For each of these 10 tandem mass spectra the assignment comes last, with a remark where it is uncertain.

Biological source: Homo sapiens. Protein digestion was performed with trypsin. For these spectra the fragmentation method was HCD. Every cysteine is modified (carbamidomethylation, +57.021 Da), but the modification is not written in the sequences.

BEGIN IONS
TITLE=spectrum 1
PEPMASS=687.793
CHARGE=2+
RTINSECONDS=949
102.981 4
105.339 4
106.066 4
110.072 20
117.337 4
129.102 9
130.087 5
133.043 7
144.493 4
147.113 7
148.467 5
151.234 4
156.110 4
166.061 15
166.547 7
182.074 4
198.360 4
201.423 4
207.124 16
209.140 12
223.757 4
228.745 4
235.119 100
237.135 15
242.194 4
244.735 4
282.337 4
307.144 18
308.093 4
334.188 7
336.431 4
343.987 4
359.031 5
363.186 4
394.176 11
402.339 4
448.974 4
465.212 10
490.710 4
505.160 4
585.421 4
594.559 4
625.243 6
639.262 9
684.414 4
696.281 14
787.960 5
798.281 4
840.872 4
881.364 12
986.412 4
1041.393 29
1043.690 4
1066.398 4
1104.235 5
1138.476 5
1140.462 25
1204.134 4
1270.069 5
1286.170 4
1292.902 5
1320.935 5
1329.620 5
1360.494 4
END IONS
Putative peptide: PHVCGQACASCK
P(correct): 0.99
Marked peaks:
ion	m/z
b2	235.12
y9	1041.39
y10	1140.46
imm H	110.07
y2	307.14
a2	207.12
internal HV	237.14
y6	696.28
internal HV-CO	209.14
y8	881.36
y3	394.18
y4	465.21
y11(2+)	639.26
y1-H2O	129.10
b3	334.19
imm C(cam)	133.04
y1	147.11
y5	625.24
y1-NH3	130.09

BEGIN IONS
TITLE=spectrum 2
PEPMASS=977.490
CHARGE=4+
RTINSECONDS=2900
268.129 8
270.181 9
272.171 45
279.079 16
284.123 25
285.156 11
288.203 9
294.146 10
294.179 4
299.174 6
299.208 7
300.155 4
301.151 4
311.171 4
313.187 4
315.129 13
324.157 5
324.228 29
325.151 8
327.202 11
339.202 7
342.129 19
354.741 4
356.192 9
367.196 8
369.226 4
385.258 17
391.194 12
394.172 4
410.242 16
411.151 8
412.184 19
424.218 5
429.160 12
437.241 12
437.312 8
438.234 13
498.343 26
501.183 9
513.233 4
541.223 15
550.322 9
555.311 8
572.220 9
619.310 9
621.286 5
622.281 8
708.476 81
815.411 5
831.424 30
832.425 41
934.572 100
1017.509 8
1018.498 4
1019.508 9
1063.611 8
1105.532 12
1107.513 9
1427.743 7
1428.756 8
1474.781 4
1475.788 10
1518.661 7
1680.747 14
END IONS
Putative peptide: VVAQGVGIPEDSIFTMADRGECVPGEQEPEPILIPR as its M+1 isotope
P(correct): 0.50
Runners-up: VVAQ[Deamidated]GVGIPEDSIFTMADRGECVPGEQEPEPILIPR - 0.10; other - 0.40
Marked peaks (first sequence):
ion	m/z
y8	934.57
y6	708.48
y2	272.17
internal PIL	324.23
y4	498.34
internal PGE	284.12
internal PED	342.13
internal PGEQ	412.18
y3	385.26
internal PGEQE	541.22
b5-NH3	438.23
internal GEQ	315.13
internal PEPI	437.24
internal PEDS	429.16
internal GVGI	327.20
internal QGV	285.16
y13 isotope	1475.79
internal VAQG	356.19
b3	270.18
internal PEPIL	550.32
internal PILI	437.31
y9	1063.61
internal PEP	324.16
y13	1474.78
y6(2+)	354.74

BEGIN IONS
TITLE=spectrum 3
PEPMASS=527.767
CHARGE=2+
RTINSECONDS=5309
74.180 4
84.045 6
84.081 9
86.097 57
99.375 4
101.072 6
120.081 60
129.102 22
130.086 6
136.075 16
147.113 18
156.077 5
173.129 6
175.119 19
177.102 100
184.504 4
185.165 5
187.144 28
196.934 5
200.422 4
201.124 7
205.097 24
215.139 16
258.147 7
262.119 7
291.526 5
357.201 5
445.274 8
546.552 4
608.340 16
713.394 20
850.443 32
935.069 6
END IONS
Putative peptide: GFGGQYGIQK
P(correct): 0.85
Runners-up: other - 0.15
Marked peaks:
ion	m/z
a2	177.10
imm F	120.08
imm L/I	86.10
y8	850.44
b2	205.10
y1-H2O	129.10
y1	147.11
y5	608.34
imm Y	136.08
imm K-NH3	84.08
y4	445.27
b3	262.12
y2-NH3	258.15
y1-NH3	130.09
imm Q-NH3	84.05
imm Q	101.07

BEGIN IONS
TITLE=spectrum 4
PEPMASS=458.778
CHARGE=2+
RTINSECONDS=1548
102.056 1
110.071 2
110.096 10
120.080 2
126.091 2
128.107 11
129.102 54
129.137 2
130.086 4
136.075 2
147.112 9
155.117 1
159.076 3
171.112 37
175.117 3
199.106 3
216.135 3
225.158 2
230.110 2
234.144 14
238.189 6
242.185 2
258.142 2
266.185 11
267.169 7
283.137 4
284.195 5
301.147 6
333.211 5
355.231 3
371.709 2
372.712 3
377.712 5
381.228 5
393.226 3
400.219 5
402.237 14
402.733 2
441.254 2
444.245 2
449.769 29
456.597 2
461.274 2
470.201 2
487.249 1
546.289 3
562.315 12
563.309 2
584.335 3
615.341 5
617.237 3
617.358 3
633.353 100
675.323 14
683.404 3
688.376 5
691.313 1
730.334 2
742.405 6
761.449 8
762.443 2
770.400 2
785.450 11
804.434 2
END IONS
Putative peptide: [Acetyl]-LKATQVSK
P(correct): 0.99
Marked peaks:
ion	m/z
y6	633.35
y1-H2O	129.10
parent-H2O(2+)	449.77
y2	234.14
y5	562.32
b2-H2O	266.19
a1	128.11
y1	147.11
y7	761.45
b2-NH3	267.17
internal ATQ	301.15
b2	284.20
y7(2+)	381.23
y3	333.21
internal ATQV	400.22
y6-H2O	615.34
y1-NH3	130.09
internal ATQ-H2O	283.14
b5	584.34
b3	355.23
y7-NH3(2+)	372.71
y2-H2O	216.14
b6	683.40
y4	461.27
internal TQ	230.11
y4-NH3	444.25

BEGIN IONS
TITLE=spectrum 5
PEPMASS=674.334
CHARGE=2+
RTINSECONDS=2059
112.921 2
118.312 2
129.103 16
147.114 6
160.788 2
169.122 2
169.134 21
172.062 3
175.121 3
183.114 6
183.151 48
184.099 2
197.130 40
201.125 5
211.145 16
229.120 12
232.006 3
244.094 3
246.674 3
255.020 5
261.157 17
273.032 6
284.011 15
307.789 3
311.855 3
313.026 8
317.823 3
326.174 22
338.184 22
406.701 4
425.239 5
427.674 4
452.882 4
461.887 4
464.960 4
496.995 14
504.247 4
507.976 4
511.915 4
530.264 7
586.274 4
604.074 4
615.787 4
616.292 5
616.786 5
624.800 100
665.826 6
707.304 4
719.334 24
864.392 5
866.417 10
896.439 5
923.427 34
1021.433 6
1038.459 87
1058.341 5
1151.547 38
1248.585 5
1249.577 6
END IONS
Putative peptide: VPIDGFSQNENK
P(correct): 0.99
Marked peaks:
ion	m/z
y11(2+)	624.80
y9	1038.46
internal PI-CO	183.15
b2	197.13
y10	1151.55
y8	923.43
y6	719.33
internal PID	326.17
a2	169.13
y2	261.16
y1-H2O	129.10
internal PI	211.15
internal ID	229.12
y7	866.42
internal PIDGF	530.26
y11 isotope	1249.58
y1	147.11
y9-NH3	1021.43
parent-NH3(2+)	665.83
y11	1248.59
y11-NH3(2+)	616.29
internal ID-CO	201.13
b4	425.24
y4	504.25
y11-H2O(2+)	615.79
internal NE	244.09

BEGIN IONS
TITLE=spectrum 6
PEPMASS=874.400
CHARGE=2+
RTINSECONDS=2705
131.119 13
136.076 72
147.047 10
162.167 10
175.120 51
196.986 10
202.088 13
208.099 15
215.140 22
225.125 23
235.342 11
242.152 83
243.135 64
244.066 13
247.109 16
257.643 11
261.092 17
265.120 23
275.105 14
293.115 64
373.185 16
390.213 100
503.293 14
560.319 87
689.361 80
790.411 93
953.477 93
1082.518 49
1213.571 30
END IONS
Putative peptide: IQ[Deamidated]YEMEYTEGISQR
P(correct): 0.90
Runners-up: IQYEMEYTEGISQR as its M+1 isotope - 0.05
Marked peaks (first sequence):
ion	m/z
y3	390.21
y7	790.41
y8	953.48
y5	560.32
y6	689.36
imm Y	136.08
b2	243.14
internal Q[Deamidated]Y	293.12
y1	175.12
y9	1082.52
y10	1213.57
b2-H2O	225.13
internal YT	265.12
a2	215.14
internal EM	261.09
y3-NH3	373.19
internal YT-H2O	247.11
y4	503.29

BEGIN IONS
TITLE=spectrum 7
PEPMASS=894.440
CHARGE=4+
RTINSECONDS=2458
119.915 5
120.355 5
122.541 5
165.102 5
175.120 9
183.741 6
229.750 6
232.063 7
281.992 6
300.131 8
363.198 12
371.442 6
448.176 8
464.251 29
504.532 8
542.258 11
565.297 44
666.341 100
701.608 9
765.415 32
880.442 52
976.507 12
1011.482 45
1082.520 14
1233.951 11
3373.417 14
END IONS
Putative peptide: TERPVNSAALSPNYDHVVLGGGQEAMDVTTTSTR as its M+1 isotope
P(correct): 0.55
Runners-up: TERPVNSAALSPN[Deamidated]YDHVVLGGGQEAMDVTTTSTR - 0.15; TERPVN[Deamidated]SAALSPNYDHVVLGGGQEAMDVTTTSTR - 0.15; TERPVNSAALSPNYDHVVLGGGQ[Deamidated]EAMDVTTTSTR - 0.05
Marked peaks (first sequence):
ion	m/z
y6	666.34
y8	880.44
y9	1011.48
y5	565.30
y7	765.42
y4	464.25
y10	1082.52
y3	363.20
y1	175.12
internal GGGQ	300.13

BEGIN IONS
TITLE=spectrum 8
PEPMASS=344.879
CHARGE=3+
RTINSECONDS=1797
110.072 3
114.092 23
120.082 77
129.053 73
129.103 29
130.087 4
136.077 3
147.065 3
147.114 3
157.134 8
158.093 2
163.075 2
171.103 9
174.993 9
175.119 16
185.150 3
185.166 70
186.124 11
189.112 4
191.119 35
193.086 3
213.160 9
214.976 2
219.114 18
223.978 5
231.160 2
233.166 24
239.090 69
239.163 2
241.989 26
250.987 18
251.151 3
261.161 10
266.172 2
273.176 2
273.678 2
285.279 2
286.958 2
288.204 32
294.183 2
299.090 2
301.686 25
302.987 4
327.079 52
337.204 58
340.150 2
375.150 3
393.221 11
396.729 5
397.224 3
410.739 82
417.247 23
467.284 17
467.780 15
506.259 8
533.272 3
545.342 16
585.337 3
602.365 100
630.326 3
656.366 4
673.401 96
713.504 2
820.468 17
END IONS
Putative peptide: VIFAGKELR
P(correct): 0.99
Marked peaks:
ion	m/z
y5	602.37
y6	673.40
y7(2+)	410.74
imm F	120.08
a2	185.17
y6(2+)	337.20
internal FA-CO	191.12
y2	288.20
y5(2+)	301.69
internal IF-CO	233.17
y3	417.25
internal FA	219.11
y8(2+)	467.28
y7	820.47
y4	545.34
y1	175.12
internal GK	186.12
internal IF	261.16
b2	213.16
y5-NH3	585.34
y4(2+)	273.18
y1-NH3	158.09

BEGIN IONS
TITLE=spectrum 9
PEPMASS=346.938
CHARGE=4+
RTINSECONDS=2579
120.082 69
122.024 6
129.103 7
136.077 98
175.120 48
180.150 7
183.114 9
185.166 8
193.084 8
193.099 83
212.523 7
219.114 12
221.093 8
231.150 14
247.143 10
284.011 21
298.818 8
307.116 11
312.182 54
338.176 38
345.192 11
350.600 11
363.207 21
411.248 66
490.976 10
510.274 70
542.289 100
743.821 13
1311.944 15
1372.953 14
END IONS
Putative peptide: KAYFLGYMVHR
P(correct): 0.99
Marked peaks:
ion	m/z
y4	542.29
imm Y	136.08
internal GY-CO	193.10
b4	510.27
imm F	120.08
y3	411.25
y2	312.18
y1	175.12
b3	363.21
b3-H2O	345.19
b2-NH3	183.11
internal GY	221.09

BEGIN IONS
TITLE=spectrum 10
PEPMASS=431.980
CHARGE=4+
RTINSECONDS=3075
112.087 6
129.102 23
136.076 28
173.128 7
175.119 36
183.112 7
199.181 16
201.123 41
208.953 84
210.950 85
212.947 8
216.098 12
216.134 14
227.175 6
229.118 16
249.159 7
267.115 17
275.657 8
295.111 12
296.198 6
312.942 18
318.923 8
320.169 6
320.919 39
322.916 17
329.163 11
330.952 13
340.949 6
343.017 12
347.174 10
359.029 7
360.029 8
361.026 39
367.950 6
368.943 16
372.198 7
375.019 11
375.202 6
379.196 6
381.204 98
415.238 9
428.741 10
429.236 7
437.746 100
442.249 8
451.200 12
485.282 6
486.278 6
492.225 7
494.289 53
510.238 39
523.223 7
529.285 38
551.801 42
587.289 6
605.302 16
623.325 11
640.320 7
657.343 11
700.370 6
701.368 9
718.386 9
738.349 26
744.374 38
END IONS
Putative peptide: SKMYLDLLSQSQRR
P(correct): 0.99
Marked peaks:
ion	m/z
y7(2+)	437.75
y6(2+)	381.20
y8(2+)	494.29
y9(2+)	551.80
internal LS	201.12
b4	510.24
y6-NH3	744.37
y4-NH3	529.29
y1	175.12
imm Y	136.08
b6	738.35
internal MY-CO	267.12
internal LD	229.12
internal LL-CO	199.18
b2	216.13
internal MY	295.11
internal SQ	216.10
y5-NH3	657.34
b3-H2O	329.16
b5	623.33
y7-H2O(2+)	428.74
b3	347.17
y3-NH3	442.25
b4-H2O	492.23
internal LS-H2O	183.11
internal MYLD	523.22
y7-NH3(2+)	429.24
y6-H2O(2+)	372.20
internal LS-CO	173.13
imm R-NH3	112.09
y8-H2O(2+)	485.28
internal LL	227.18